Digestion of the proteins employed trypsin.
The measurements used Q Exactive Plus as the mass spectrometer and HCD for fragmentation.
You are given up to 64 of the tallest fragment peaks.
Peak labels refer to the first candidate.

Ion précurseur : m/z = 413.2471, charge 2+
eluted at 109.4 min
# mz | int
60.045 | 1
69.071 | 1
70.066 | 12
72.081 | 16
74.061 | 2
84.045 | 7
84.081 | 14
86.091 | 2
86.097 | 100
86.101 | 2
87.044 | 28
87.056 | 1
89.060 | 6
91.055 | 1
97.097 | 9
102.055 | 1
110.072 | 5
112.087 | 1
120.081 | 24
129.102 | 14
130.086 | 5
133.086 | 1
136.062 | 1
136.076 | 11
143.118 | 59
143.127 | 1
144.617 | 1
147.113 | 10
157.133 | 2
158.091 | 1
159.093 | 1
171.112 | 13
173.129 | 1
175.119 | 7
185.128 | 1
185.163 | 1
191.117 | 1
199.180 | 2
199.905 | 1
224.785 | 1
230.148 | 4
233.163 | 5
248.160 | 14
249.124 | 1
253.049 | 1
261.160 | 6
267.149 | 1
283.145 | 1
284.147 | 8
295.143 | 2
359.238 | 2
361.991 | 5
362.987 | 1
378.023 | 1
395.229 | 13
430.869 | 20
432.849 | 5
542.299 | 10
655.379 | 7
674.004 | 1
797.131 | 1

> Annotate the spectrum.
74.06 [immonium T], 84.08 [immonium K-NH3], 86.10 [immonium L/I], 120.08 [immonium F], 129.10 [y1-H2O], 130.09 [y1-NH3], 143.12 [a2], 147.11 [y1], 171.11 [b2], 230.15 [y2-H2O], 233.16 [int LF-CO], 248.16 [y2], 249.12 [int FT], 261.16 [int LF], 267.15 [int FF-CO], 295.14 [int FF], 395.23 [y3], 542.30 [y4], 655.38 [y5]

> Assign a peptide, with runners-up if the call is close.
GLLFFTK - 0.95

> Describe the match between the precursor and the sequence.
0.0 ppm, based on a calculated m/z of 413.2471.